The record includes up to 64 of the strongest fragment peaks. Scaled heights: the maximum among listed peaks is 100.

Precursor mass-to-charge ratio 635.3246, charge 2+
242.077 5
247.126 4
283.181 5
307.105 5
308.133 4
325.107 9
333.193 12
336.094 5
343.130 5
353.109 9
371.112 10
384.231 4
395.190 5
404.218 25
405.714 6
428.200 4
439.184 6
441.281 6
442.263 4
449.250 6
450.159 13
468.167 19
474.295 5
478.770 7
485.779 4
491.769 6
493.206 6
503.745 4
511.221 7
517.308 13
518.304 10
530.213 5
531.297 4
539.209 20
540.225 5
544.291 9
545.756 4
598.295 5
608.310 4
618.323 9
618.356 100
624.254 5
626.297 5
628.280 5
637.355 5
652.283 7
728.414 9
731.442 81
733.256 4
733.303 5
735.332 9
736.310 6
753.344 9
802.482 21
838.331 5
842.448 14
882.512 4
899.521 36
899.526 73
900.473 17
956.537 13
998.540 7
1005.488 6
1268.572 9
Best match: (pyro)-QDGSPALTIASAR
Confidence in the match: confident, 99%
Intensity explained: 56%; Cleavages seen: 7 of 12; Protein: Ribosome maturation factor RimM (rimM, Q9A2B4); Location: 46-58; Protein's organism: Caulobacter vibrioides; Order not fixed by the main ion series: Q1-S4, S11-R13
Annotation: 333.19 y3, 353.11 b4-H2O, 404.22 y4, 450.16 b5-H2O, 468.17 b5, 517.31 y5, 539.21 b6, 618.36 y6, 652.28 b7, 731.44 y7, 735.33 b8-H2O, 736.31 b8-NH3, 753.34 b8, 802.48 y8, 882.51 y9-NH3, 899.53 y9

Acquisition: The sample comes from Caulobacter vibrioides NA1000. Sample conditions: strain: NA1000; medium: PYE. The protein sample was treated with trypsin for digestion. Tandem mass spectra were obtained on timsTOF Pro.